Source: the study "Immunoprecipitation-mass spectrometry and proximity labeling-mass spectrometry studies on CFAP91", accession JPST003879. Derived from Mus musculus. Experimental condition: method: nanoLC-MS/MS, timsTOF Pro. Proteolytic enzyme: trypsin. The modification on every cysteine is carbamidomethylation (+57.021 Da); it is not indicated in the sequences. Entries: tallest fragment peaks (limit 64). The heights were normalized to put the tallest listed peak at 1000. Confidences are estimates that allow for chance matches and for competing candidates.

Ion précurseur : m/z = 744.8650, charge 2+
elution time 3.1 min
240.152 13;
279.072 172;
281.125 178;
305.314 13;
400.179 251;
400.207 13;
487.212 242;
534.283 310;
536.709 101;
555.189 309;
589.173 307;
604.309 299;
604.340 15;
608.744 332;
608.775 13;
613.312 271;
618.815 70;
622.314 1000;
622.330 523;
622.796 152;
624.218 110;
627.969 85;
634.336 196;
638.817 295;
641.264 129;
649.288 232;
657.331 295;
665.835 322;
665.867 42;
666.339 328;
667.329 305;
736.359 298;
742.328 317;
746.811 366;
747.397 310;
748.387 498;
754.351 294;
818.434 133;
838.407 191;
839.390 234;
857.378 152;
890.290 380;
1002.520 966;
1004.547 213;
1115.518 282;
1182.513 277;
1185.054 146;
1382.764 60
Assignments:
ion	m/z
b5	400.18
b6	487.21
y5	534.28
y14-H2O 2+	613.31
y14 2+	622.31
y15-NH3 2+	657.33
y15 2+	665.84
y15 2+ 13C	666.34
p-NH3 2+	736.36
b9	742.33
y8	747.40
y9	818.43
y11	1002.52
Best match: TGSPGSPSAGGVQSTAK
Match probability: 0.90
Modifications: none | Formula: C60H101N19O25 | Calculated mass: 1487.7216 Da | Mass error: -4.1 ppm | Explained intensity: 42% | Bond coverage: 7 of 16 | Taxon: Mus musculus | Residues whose order the peaks leave open: T1-G2, P4-G5, P7-S8, G10-V12, Q13-K17